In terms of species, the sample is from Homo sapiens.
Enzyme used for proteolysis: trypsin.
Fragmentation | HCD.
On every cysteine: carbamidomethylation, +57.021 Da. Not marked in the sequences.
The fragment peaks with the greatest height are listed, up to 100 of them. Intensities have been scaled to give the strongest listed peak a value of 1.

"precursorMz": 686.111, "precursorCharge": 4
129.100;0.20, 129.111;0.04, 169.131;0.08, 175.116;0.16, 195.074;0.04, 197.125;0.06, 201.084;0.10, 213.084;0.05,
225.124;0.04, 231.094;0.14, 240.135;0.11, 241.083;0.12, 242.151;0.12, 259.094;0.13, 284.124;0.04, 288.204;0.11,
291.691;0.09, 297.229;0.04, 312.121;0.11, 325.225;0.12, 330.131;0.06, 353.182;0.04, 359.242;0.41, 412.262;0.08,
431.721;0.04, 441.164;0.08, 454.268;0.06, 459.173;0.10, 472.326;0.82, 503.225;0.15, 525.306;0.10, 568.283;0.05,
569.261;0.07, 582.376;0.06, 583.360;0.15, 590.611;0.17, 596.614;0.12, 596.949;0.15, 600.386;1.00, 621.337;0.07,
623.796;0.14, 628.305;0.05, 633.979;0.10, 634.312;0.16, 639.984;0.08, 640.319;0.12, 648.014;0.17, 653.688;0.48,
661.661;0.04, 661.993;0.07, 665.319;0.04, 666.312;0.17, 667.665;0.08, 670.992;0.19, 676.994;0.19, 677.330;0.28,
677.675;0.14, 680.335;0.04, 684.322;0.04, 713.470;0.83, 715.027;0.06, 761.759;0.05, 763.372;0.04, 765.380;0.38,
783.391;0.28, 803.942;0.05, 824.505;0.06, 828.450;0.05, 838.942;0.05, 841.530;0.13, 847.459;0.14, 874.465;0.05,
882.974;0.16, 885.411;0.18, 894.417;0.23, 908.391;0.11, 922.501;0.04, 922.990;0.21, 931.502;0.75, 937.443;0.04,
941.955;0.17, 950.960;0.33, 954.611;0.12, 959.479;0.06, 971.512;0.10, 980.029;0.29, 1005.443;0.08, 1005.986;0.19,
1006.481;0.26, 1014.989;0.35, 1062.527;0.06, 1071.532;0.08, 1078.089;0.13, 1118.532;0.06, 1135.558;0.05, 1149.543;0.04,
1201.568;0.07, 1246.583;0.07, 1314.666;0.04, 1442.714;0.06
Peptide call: EEAEKPVPPASHRDEDLQLQLALR
Estimated probability: 99%
Alternatives: none found
Modified residues: none
Explained intensity: 76%
Protein match: Epsin-3 (EPN3, Q9H201)
Protein positions: 223-246
Fragment annotation:
241.08	b_2-H2O
242.15	internal-LQ
259.09	b_2
288.20	y_2
312.12	b_3-H2O
325.23	internal-KPV
330.13	b_3
353.18	internal-PPAS
359.24	y_3
431.72	b_8-H2O^2+
441.16	b_4-H2O
454.27	internal-EKPV
459.17	b_4
472.33	y_4
568.28	b_11^2+
569.26	b_5-H2O
583.36	y_5-NH3
596.61	b_16^3+
596.95	b_16^3+ M+1
600.39	y_5
621.34	y_16^3+
628.31	b_12-NH3^2+
634.31	b_17^3+
653.69	y_17^3+
666.31	b_6-H2O
676.99	b_18^3+
677.33	b_18^3+ M+1
684.32	b_6
713.47	y_6
761.76	y_20^3+
763.37	b_14-H2O^2+
765.38	b_7-H2O
783.39	b_7
803.94	y_13^2+
824.51	y_7-NH3
828.45	y_22^3+
838.94	y_14-NH3^2+
841.53	y_7
847.46	y_14^2+
874.47	y_15-NH3^2+
882.97	y_15^2+
885.41	b_16-H2O^2+
894.42	b_16^2+
922.50	y_16-H2O^2+
922.99	y_16-NH3^2+
931.50	y_16^2+
941.96	b_17-H2O^2+
950.96	b_17^2+
954.61	y_8
959.48	b_9-H2O
971.51	y_17-NH3^2+
980.03	y_17^2+
1005.99	b_18-H2O^2+
1006.48	b_18-NH3^2+
1014.99	b_18^2+
1062.53	b_19-H2O^2+
1071.53	b_19^2+
1078.09	y_19^2+
1118.53	b_11-NH3
1135.56	b_11